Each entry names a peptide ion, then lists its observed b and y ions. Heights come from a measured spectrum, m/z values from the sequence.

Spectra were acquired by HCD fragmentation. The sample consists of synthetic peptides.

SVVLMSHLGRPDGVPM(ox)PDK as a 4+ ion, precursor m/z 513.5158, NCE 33
147.11	38	y1
187.11	100	b2
262.14	14	y2
286.18	14	b3
302.14	10	y5^2
359.19	98	y3
478.91	37	y13^3
506.23	5	y4
507.92	30	y14^3
551.60	39	y15^3
564.28	5	y10^2
589.30	56	y16^3
592.79	38	y11^2
603.28	44	y5
617.33	22	b6
622.32	37	y17^3
649.33	52	y12^2
675.35	4	b13^2
717.86	32	y13^2
724.89	4	b14^2
754.39	9	b7
759.37	12	y7
761.38	75	y14^2
826.90	81	y15^2
883.44	12	y16^2
971.45	8	y9
1184.57	5	y11
1297.66	6	y12

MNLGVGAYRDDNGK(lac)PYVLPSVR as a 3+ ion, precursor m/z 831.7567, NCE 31
175.12	22	y1
246.09	58	b2
274.19	2	y2
286.18	1	y5^2
359.17	9	b3
361.22	1	y3
416.20	12	b4
458.27	24	y4
465.77	23	y8^2
515.26	2	b5
571.36	17	y5
572.29	1	b6
643.32	1	b7
670.42	23	y6
708.88	1	y12^2
782.36	6	b14^2
833.49	12	y7
844.44	7	y14^2
925.97	7	y15^2
930.54	100	y8
961.49	5	y16^2
962.49	5	b9
990.00	50	y17^2
1039.54	20	y18^2
1068.05	36	y19^2
1077.51	1	b10
1124.59	22	y20^2
1181.61	5	y21^2
1187.68	1	y10
1192.54	5	b11
1301.72	1	y11
1306.58	1	b12
1363.61	12	b13
1416.75	2	y12
1531.78	1	y13
1563.72	5	b14

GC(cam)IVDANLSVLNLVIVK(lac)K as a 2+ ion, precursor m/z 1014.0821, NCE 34
147.11	28	y1
347.23	100	y2
446.30	72	y3
545.24	8	b5
559.38	62	y4
658.45	26	y5
771.53	16	y6
885.58	18	y7
998.66	38	y8
1097.73	14	y9
1184.76	68	y10
1297.85	15	y11
1411.89	23	y12
1482.93	9	y13
1597.95	23	y14

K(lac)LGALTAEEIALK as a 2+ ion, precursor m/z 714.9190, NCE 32
147.11	50	y1
260.20	8	y2
314.21	50	b2
331.23	20	y3
371.23	52	b3
428.74	1	b8^2
442.27	37	b4
444.32	19	y4
555.35	8	b5
573.36	8	y5
585.32	3	b11^2
656.40	6	b6
702.40	15	y6
773.44	19	y7
874.49	31	y8
985.52	8	b9
987.57	27	y9
1058.61	6	y10
1115.63	100	y11
1228.71	14	y12

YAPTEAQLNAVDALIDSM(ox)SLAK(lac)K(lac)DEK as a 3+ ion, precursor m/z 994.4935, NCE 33
147.11	24	y1
235.11	17	b2
276.16	29	y2
391.18	52	y3
433.21	6	b4
562.25	13	b5
591.30	99	y4
605.31	4	y9^2
633.29	13	b6
761.35	18	b7
791.41	85	y5
862.45	100	y6
874.43	19	b8
975.54	35	y7
988.47	11	b9
1059.51	27	b10
1062.57	73	y8
1158.58	7	b11
1209.60	20	y9
1210.61	9	y21^2
1273.61	13	b12
1296.64	26	y10
1344.64	20	b13
1411.66	71	y11
1457.73	18	b14
1524.75	30	y12
1823.89	9	y15

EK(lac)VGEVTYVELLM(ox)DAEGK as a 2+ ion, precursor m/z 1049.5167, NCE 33
147.11	4	y1
204.13	19	y2
330.17	100	b2
333.18	9	y3
404.21	20	y4
429.23	37	b3
486.26	13	b4
519.24	24	y5
615.30	14	b5
666.28	28	y6
714.37	5	b6
779.36	24	y7
815.41	2	b7
892.44	24	y8
978.48	3	b8
1021.49	29	y9
1120.56	24	y10
1283.62	22	y11
1384.67	35	y12
1483.73	13	y13
1612.78	3	y14
1669.80	13	y15
1768.87	6	y16

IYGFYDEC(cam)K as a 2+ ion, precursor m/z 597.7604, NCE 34
147.11	6	y1
277.15	14	b2
307.14	44	y2
334.18	9	b3
357.64	1	y5^2
431.18	1	y6^2
436.19	16	y3
481.24	1	b4
541.22	1	y8^2
551.21	24	y4
714.28	33	y5
861.34	15	y6
918.37	100	y7
1081.43	40	y8

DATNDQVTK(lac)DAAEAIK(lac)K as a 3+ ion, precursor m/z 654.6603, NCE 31
147.11	100	y1
187.07	56	b2
288.12	35	b3
347.23	65	y2
402.16	3	b4
517.19	10	b5
531.35	85	y4
559.31	12	y9^2
580.76	25	b10^2
616.28	5	b11^2
645.25	5	b6
659.37	11	y11^2
660.39	99	y5
731.43	59	y6
744.32	36	b7
802.47	30	y7
845.36	3	b8
917.49	62	y8
1045.48	12	b9
1117.61	16	y9
1160.51	2	b10
1218.66	10	y10
1317.73	3	y11

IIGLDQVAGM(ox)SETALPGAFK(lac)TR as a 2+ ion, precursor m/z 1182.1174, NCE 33
175.12	15	y1
227.18	5	b2
276.17	3	y2
284.20	11	b3
397.28	1	b4
476.28	7	y3
512.31	3	b5
623.35	9	y4
640.37	3	b6
739.43	4	b7
751.41	5	y6
810.47	2	b8
848.46	100	y7
961.55	16	y8
1032.58	11	y9
1133.63	14	y10
1262.67	8	y11
1349.71	17	y12
1402.69	2	b14
1496.74	3	y13
1553.76	10	y14
1624.80	12	y15
1723.87	2	y16

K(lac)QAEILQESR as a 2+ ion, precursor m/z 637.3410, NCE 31
175.12	25	y1
329.18	41	b2
391.19	14	y3
400.22	13	b3
506.77	1	b8^2
519.25	9	y4
529.26	8	b4
632.34	21	y5
642.35	2	b5
745.42	20	y6
874.46	29	y7
945.50	100	y8
1073.56	18	y9

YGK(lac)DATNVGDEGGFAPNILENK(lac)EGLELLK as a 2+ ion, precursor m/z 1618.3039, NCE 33
147.11	12	y1
260.20	15	y2
373.28	24	y3
421.21	55	b3
502.32	38	y4
536.24	48	b4
607.27	19	b5
615.41	13	y5
672.43	73	y6
708.32	25	b6
801.47	40	y7
822.36	20	b7
921.43	53	b8
978.45	7	b9
1001.59	42	y8
1093.48	7	b10
1115.63	62	y9
1244.67	49	y10
1357.76	51	y11
1470.84	15	y12
1554.67	5	b15
1584.88	9	y13
1681.94	100	y14
1752.97	26	y15

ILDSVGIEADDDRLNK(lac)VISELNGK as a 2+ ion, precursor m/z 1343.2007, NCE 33
147.11	20	y1
204.13	100	y2
227.18	26	b2
342.20	18	b3
429.23	26	b4
528.30	9	b5
585.32	18	b6
698.41	7	b7
827.45	7	b8
894.46	5	y15^2
913.96	11	b16^2
1399.67	13	b13
1626.80	9	b15
1826.91	8	b16
1925.98	15	b17